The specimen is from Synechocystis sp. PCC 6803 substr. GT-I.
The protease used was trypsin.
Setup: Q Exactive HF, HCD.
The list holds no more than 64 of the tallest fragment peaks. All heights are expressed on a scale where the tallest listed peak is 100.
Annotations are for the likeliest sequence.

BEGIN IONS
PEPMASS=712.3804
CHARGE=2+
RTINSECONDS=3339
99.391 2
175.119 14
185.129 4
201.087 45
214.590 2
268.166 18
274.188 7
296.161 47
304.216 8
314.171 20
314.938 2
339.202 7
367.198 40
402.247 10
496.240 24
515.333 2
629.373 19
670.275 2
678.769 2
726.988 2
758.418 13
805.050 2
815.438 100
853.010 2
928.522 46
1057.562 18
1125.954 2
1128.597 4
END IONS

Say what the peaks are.
ion	m/z
y1	175.119
y2	274.188
y3	402.247
y4	515.333
y5	629.373
y6	758.418
y7	815.438
y8	928.522
y9	1057.562
y10	1128.597
b3	296.161
b4	367.198
b5	496.240
a3	268.166
a4	339.202
int AI	185.129
int AE	201.087
int IAE	314.171

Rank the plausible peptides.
{"[-17.0265]-QAIAELGENIQVR": 0.99}

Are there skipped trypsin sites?
None were missed.

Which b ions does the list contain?
b3, b4 and b5.